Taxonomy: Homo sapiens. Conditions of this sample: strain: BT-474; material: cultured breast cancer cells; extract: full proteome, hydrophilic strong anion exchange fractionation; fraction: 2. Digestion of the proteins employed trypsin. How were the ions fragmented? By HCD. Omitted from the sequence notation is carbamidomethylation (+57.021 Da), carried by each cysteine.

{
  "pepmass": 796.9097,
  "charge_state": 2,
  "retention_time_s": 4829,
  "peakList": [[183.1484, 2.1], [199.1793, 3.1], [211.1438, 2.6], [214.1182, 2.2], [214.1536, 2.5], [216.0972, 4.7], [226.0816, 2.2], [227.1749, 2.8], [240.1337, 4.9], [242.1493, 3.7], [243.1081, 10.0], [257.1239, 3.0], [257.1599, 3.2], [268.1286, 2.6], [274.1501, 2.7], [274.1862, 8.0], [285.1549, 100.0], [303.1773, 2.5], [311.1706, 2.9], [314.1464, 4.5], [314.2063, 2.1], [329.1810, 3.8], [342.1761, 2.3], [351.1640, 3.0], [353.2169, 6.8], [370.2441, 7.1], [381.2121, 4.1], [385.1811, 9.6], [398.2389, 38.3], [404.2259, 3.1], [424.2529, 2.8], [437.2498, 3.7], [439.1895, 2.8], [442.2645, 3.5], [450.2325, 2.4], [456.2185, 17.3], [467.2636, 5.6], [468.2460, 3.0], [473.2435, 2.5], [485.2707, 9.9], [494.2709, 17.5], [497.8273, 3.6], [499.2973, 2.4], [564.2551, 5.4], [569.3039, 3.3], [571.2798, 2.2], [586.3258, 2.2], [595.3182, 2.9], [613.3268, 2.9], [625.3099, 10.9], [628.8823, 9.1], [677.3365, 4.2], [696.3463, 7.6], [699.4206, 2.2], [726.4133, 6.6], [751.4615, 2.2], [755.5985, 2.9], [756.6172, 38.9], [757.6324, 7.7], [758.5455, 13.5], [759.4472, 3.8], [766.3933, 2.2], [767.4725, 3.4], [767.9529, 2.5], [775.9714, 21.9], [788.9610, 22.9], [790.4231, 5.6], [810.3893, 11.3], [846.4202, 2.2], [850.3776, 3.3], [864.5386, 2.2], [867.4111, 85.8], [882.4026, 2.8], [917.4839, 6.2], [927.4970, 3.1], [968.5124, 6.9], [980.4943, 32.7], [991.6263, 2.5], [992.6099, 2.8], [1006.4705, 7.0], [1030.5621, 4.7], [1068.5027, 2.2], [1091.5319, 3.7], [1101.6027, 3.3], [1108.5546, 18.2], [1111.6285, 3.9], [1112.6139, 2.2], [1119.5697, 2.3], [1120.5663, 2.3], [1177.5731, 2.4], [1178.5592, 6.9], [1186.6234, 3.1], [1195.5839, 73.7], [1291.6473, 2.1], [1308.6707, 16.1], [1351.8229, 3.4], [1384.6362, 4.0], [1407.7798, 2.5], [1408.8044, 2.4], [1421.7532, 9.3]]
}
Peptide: [+43.0058]-QLISQIGNAMGYVR
Confidence in the match: confident
Modified residues: carbamylation on the N-terminus
Error: -5.8 ppm
Cleavages seen: 12 of 13
Source protein: WASH complex subunit 4 (WASHC4, Q2M389)
Position in protein: 914-927
Protein's organism: Homo sapiens
Observed mass: 1591.805 Da
Interpreted peaks: 274.1862 y(2), 437.2498 y(3), 494.2709 y(4), 625.3099 y(5), 696.3463 y(6), 810.3893 y(7), 867.4111 y(8), 980.4943 y(9), 1108.5546 y(10), 1195.5839 y(11), 1308.6707 y(12), 1421.7532 y(13), 285.1549 b(2), 398.2389 b(3), 485.2707 b(4), 613.3268 b(5), 726.4133 b(6), 968.5124 b(9), 850.3776 y(8)-NH3, 1091.5319 y(10)-NH3, 1177.5731 y(11)-H2O, 1178.5592 y(11)-NH3, 1291.6473 y(12)-NH3, 268.1286 b(2)-NH3, 381.2121 b(3)-NH3, 467.2636 b(4)-H2O, 468.2460 b(4)-NH3, 595.3182 b(5)-H2O, 257.1599 a(2), 370.2441 a(3), 199.1793 internal LI-CO, 214.1536 internal QI-CO, 216.0972 internal SQ, 227.1749 internal LI, 242.1493 internal QI, 243.1081 internal GNA, 311.1706 internal ISQ-H2O, 314.2063 internal LIS, 329.1810 internal ISQ, 442.2645 internal LISQ